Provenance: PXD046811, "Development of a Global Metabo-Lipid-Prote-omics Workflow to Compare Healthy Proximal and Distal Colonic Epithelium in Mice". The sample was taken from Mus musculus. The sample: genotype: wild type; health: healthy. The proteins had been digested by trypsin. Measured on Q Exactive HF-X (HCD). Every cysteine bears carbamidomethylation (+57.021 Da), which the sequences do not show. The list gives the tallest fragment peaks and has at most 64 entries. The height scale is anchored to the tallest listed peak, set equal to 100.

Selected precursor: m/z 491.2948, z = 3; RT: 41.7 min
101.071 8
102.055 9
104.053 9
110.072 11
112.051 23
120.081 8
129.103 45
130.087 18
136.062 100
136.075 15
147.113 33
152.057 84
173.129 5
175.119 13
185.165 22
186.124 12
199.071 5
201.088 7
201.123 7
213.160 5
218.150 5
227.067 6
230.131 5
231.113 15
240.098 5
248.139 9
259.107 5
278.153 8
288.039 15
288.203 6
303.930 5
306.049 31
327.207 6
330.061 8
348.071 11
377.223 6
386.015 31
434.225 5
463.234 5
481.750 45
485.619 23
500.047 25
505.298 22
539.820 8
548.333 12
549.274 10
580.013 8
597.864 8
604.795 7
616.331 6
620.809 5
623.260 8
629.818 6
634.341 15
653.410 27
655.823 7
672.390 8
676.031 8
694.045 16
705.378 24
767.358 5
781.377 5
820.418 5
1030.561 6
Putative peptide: KGKKPLNTLDVMK - 0.99
Molecular formula: C65H118N18O18S
Calculated monoisotopic mass: 1470.8592 Da
Precursor mass error: +2.3 ppm
Intensity explained: 21%
Bonds covered: 7 of 12
Source protein: Synaptopodin-2 (Synpo2, Q91YE8)
Protein positions: 947-959
Protein's organism: Mus musculus
Observed mass: 1470.863 Da
Interpreted peaks: 147.113 -> y1, 278.153 -> y2, 377.223 -> y3, 820.418 -> y7, 1030.561 -> y9, 672.390 -> y12++, 186.124 -> b2, 548.333 -> b10++, 597.864 -> b11++, 129.103 -> y1-H2O, 130.087 -> y1-NH3, 539.820 -> b10-NH3++, 485.619 -> prec-NH3+++, 104.053 -> imm(M)